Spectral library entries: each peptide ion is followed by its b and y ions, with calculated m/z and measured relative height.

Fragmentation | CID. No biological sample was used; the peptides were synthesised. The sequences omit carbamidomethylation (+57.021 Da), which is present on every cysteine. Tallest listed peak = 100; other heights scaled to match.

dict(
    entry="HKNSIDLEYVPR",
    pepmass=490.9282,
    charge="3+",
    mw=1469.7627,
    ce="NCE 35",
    peakList={175.119: (3, "y1"), 186.124: (1, "y3^2"), 190.606: (1, "b3^2"), 234.122: (1, "b4^2"), 266.161: (1, "b2"), 267.655: (10, "y4^2"), 272.172: (22, "y2"), 290.664: (3, "b5^2"), 332.177: (2, "y5^2"), 348.177: (25, "b6^2"), 371.240: (25, "y3"), 380.204: (3, "b3"), 388.719: (8, "y6^2"), 404.719: (27, "b7^2"), 446.232: (11, "y7^2"), 467.236: (4, "b4"), 469.241: (27, "b8^2"), 534.303: (100, "y4"), 546.290: (1, "y9^2"), 550.772: (15, "b9^2"), 580.320: (7, "b5"), 600.306: (6, "b10^2"), 603.312: (1, "y10^2"), 648.833: (1, "b11^2"), 663.346: (46, "y5"), 667.359: (3, "y11^2"), 695.347: (15, "b6"), 776.430: (15, "y6"), 808.431: (5, "b7"), 891.457: (11, "y7"), 937.474: (2, "b8"), 1004.541: (1, "y8"), 1100.537: (1, "b9"), 1199.605: (1, "b10"), 1205.616: (1, "y10")}
)

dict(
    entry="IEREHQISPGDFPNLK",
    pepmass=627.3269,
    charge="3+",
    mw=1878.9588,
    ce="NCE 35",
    peakList={200.121: (1, "b3^2"), 236.150: (1, "y4^2"), 243.134: (1, "b2"), 260.197: (1, "y2"), 309.684: (1, "y5^2"), 333.172: (5, "b5^2"), 367.198: (1, "y6^2"), 374.240: (1, "y3"), 397.201: (82, "b6^2"), 399.235: (1, "b3"), 444.235: (68, "y8^2"), 453.743: (58, "b7^2"), 471.293: (9, "y4"), 497.259: (89, "b8^2"), 528.278: (3, "b4"), 544.293: (1, "y10^2"), 545.786: (4, "b9^2"), 574.296: (4, "b10^2"), 608.322: (6, "y11^2"), 618.361: (33, "y5"), 631.810: (1, "b11^2"), 665.337: (31, "b5"), 676.852: (2, "y12^2"), 705.344: (9, "b12^2"), 733.388: (6, "y6"), 741.373: (2, "y13^2"), 753.870: (1, "b13^2"), 790.409: (14, "y7"), 793.395: (13, "b6"), 810.892: (9, "b14^2"), 819.423: (6, "y14^2"), 867.434: (9, "b15^2"), 883.945: (2, "y15^2"), 887.462: (100, "y8"), 906.479: (17, "b7"), 974.494: (57, "y9"), 993.511: (20, "b8"), 1087.578: (10, "y10"), 1090.564: (1, "b9"), 1147.585: (1, "b10"), 1215.637: (1, "y11"), 1262.612: (1, "b11"), 1352.696: (1, "y12"), 1409.681: (1, "b12")}
)

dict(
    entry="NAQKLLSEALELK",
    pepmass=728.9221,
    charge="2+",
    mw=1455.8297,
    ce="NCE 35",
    peakList={260.197: (14, "y2"), 314.146: (21, "b3"), 389.239: (7, "y3"), 442.241: (8, "b4"), 478.264: (4, "b9^2"), 502.324: (11, "y4"), 534.806: (3, "b10^2"), 555.325: (30, "b5"), 572.353: (6, "y10^2"), 573.361: (22, "y5"), 599.327: (6, "b11^2"), 636.382: (13, "y11^2"), 655.869: (1, "b12^2"), 668.409: (29, "b6"), 671.901: (18, "y12^2"), 702.403: (20, "y6"), 755.441: (9, "b7"), 789.435: (77, "y7"), 884.484: (16, "b8"), 902.519: (95, "y8"), 955.521: (10, "b9"), 1015.603: (100, "y9"), 1068.605: (11, "b10"), 1143.698: (45, "y10"), 1197.647: (31, "b11"), 1271.757: (6, "y11"), 1310.731: (11, "b12"), 1342.794: (1, "y12")}
)